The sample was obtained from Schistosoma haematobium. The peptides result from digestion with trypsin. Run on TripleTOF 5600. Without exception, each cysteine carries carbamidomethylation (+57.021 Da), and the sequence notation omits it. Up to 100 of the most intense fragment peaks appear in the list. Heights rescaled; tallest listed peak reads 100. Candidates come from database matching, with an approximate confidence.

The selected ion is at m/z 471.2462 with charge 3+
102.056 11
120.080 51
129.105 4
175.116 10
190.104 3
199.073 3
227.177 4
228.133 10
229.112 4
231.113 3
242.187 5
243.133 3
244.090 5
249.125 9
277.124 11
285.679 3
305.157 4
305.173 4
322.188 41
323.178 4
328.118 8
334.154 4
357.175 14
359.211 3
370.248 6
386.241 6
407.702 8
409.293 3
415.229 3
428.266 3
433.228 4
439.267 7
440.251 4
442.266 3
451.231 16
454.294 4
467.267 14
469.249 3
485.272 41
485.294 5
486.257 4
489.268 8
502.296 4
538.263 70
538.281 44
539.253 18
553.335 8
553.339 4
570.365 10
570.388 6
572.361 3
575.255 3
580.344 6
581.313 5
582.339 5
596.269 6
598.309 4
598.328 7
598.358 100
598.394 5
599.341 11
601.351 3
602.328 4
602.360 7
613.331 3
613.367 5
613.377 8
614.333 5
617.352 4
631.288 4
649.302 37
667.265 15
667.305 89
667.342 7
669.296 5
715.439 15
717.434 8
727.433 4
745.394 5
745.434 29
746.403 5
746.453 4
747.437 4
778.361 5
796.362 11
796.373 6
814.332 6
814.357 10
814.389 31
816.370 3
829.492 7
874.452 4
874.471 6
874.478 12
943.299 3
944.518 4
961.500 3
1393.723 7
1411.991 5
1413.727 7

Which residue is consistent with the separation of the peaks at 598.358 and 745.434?
Taking the difference yields 147.076, in agreement with phenylalanine (F), residue mass 147.068.

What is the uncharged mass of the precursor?
1410.717 Da, calculated as (m/z − 1.00728) × 3.

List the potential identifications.
KLQDIFESEFR (prob. 99%)

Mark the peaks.
y2+ +FR 322.188; y3+ +E 451.231; y4+ +S 538.263; y5+ +E 667.305; y5++ 334.154; b2+ +KL 242.187; b3+ +Q 370.248; b4+ +D 485.272; b5+ +I 598.358; b6+ +F 745.434; b7+ +E 874.471; b8+ +S 961.500; y2-NH3+ 305.157; y5-H2O+ 649.302; y6-H2O+ 796.362; b4-H2O+ 467.267; b5-H2O+ 580.344; a5+ 570.365; a6+ 717.434; E immonium 102.056; F immonium 120.080

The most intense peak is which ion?
The signal at m/z 598.358 corresponds to b5+, namely the first 5 residues (KLQDI), charge 1+.

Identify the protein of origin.
Extracellular ribonuclease LE (MS3_09735, A0A095A1W3), residues 163 to 173; the same sequence is also encoded elsewhere (other genes: 1).

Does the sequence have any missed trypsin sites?
Total missed: 1 (after K1).

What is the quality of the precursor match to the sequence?
The m/z should be 471.2454 in theory, so the error is +1.7 ppm.